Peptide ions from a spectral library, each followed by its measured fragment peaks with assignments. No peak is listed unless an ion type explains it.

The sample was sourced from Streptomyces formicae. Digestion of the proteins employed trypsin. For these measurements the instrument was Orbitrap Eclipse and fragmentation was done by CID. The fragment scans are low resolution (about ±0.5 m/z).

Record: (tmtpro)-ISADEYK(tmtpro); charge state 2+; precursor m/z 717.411
390.25 (0.161) = a1
418.29 (0.557) = b1
451.36 (0.284) = y1
505.40 (0.144) = b2
576.44 (0.127) = b3
614.42 (0.352) = y2
691.39 (0.915) = b4
692.23 (0.055) = b4 isotope
708.47 (0.854) = p-H2O++
725.48 (0.092) = y3-H2O
743.47 (0.642) = y3
744.36 (0.056) = y3 isotope
820.45 (0.304) = b5
858.45 (0.200) = y4
929.59 (0.155) = y5
983.55 (0.308) = b6
1016.53 (1.000) = y6
1017.60 (0.127) = y6 isotope
Estimated confidence: confident

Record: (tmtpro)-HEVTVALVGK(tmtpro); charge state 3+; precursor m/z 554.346
435.78 (0.040) = b5++
451.31 (0.209) = y1
452.28 (0.034) = y1 isotope
471.28 (0.276) = b6++
508.32 (0.839) = y2
509.14 (0.049) = y2 isotope
527.81 (1.000) = b7++
545.93 (0.064) = y8++
577.37 (0.874) = b8++
605.81 (0.259) = b9++
607.41 (0.191) = y3
608.37 (0.038) = y3 isotope
720.52 (0.045) = y4
791.53 (0.047) = y5
Estimated confidence: confident

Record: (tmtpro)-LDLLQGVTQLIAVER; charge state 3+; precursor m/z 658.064
304.14 (0.313) = y2
403.21 (0.463) = y3
465.35 (0.106) = y8++
474.27 (0.764) = y4
475.25 (0.103) = y4 isotope
522.32 (0.516) = b7++
543.29 (0.142) = y10++
572.87 (0.332) = b8++
587.37 (0.541) = y5
588.31 (0.125) = y5 isotope
607.39 (0.146) = y11++
627.85 (0.085) = b9-H2O++
636.87 (0.094) = b9++
646.42 (0.354) = b3
693.47 (1.000) = b10++
700.48 (0.236) = y6
749.94 (0.901) = b11++
759.51 (0.196) = b4
785.50 (0.793) = b12++
828.52 (0.203) = y7
835.50 (0.459) = b13++
887.56 (0.143) = b5
899.49 (0.090) = b14++
929.56 (0.431) = y8
930.58 (0.144) = y8 isotope
944.56 (0.103) = b6
1043.62 (0.107) = b7
1085.59 (0.124) = y10
Estimated confidence: confident

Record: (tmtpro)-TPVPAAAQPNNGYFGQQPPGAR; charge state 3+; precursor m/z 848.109
400.26 (0.040) = y4
406.29 (0.082) = b1
421.24 (0.164) = b6++
456.72 (0.123) = b7++
497.27 (1.000) = y5
498.27 (0.158) = y5 isotope
602.40 (0.448) = b3
603.23 (0.076) = b3 isotope
625.34 (0.166) = y6
626.32 (0.043) = y6 isotope
683.40 (0.063) = b11++
711.90 (0.068) = b12++
751.86 (0.577) = y14++
770.46 (0.130) = b5
793.38 (0.123) = b13++ or y8-NH3
810.41 (0.152) = y8
811.36 (0.038) = y8 isotope
815.92 (0.075) = y15++
912.52 (0.157) = b7
957.45 (0.145) = y9
958.42 (0.037) = y9 isotope
959.40 (0.045) = b16++
970.94 (0.046) = y19++
1014.97 (0.140) = b17-H2O++ or b17-NH3++
1023.47 (0.740) = b17++
1040.59 (0.964) = b8
1041.62 (0.195) = b8 isotope
1072.02 (0.043) = b18++
1177.47 (0.091) = y11
1502.65 (0.296) = y14
1503.65 (0.145) = y14 isotope
Estimated confidence: confident

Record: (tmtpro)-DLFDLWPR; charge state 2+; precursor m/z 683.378
255.06 (0.039) = y2-NH3
272.15 (0.035) = y2
420.27 (0.140) = b1
458.32 (0.030) = y3
533.34 (0.024) = b2
571.35 (1.000) = y4
572.33 (0.138) = y4 isotope
674.36 (0.075) = p-H2O++
795.47 (0.927) = b4
796.37 (0.085) = b4 isotope
833.43 (0.023) = y6
908.51 (0.130) = b5
946.55 (0.246) = y7
947.55 (0.038) = y7 isotope
1066.57 (0.022) = a6
1094.53 (0.128) = b6
Estimated confidence: confident